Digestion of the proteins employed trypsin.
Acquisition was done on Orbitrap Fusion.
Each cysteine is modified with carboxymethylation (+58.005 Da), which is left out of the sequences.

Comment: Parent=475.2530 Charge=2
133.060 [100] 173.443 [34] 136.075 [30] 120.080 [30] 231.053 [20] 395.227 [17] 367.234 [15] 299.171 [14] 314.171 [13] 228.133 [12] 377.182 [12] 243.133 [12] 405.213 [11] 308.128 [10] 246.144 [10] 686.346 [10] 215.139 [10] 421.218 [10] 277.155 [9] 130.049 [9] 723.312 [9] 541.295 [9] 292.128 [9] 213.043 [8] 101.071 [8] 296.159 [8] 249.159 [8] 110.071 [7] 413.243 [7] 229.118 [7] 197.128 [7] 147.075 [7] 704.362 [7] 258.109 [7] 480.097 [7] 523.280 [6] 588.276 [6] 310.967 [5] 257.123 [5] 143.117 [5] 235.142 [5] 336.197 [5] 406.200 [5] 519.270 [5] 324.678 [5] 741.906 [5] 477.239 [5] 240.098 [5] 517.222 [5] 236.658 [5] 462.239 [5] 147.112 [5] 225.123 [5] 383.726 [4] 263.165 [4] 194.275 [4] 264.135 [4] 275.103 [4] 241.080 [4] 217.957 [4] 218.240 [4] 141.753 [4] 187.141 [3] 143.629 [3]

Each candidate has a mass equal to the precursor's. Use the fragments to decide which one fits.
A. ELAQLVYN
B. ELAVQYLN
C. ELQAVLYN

Candidate B: ELAVQYLN. Matched b and y ions by option: 3 for A, 7 for B and 3 for C.

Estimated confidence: 0.99
Fragment ions:
y(1)+ +N: 133.060
y(2)+ +L: 246.144
b(2)+ +EL: 243.133
b(3)+ +A: 314.171
b(4)+ +V: 413.243
b(5)+ +Q: 541.295
b(6)+ +Y: 704.362
y(2)-H2O+: 228.133
y(2)-NH3+: 229.118
b(2)-H2O+: 225.123
b(3)-H2O+: 296.159
b(4)-H2O+: 395.227
b(5)-H2O+: 523.280
b(6)-H2O+: 686.346
a(2)+: 215.139
internal AVQ: 299.171
internal QYL: 405.213
immonium Q: 101.071
immonium Y: 136.075